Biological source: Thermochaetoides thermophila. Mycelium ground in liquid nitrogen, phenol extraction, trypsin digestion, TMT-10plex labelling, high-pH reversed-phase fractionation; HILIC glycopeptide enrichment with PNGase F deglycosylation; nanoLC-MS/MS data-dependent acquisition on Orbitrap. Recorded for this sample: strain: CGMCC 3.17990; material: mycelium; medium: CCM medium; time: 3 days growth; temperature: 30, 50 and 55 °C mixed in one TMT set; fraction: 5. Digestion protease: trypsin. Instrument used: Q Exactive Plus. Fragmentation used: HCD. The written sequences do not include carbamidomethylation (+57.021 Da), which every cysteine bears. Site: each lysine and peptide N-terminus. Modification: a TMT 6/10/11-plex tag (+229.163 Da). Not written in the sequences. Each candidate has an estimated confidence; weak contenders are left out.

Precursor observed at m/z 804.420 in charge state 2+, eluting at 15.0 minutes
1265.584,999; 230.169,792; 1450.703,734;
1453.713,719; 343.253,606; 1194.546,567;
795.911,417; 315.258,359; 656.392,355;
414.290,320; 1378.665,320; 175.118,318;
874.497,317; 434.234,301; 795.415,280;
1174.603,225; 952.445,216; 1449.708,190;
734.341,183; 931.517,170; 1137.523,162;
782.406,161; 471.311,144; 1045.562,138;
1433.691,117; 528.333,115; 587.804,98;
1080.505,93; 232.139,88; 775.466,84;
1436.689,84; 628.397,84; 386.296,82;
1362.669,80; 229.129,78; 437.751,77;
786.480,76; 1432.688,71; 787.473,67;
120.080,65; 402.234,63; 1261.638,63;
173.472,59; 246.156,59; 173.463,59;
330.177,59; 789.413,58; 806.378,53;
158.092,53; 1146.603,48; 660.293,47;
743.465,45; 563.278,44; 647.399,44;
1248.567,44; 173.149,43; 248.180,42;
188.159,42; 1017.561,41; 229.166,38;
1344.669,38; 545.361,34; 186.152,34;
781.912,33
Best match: LAGGQFAGNESTAR
Probability correct: 99%
Mods: only the fixed ones
Intensity explained: 69%
Cleavages seen: 12 of 13
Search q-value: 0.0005
Observed mass: 1606.825 Da
Assigned peaks:
120.080 → imm F
158.092 → y1-17
175.118 → y1
229.129 → y2-17
230.169 → intact tag
246.156 → y2
315.258 → a1
330.177 → y3-17
343.253 → b1
386.296 → a2
414.290 → b2
434.234 → y4
471.311 → b3
528.333 → b4
563.278 → y5
628.397 → a5
656.392 → b5
660.293 → y6-17
734.341 → y7
795.415 → p-18^2
795.911 → p-17^2
874.497 → b7
931.517 → b8
952.445 → y9
1017.561 → a9
1045.562 → b9
1080.505 → y10
1137.523 → y11
1146.603 → a10
1174.603 → b10
1194.546 → y12
1248.567 → y13-17
1261.638 → b11
1265.584 → y13
1344.669 → b12-18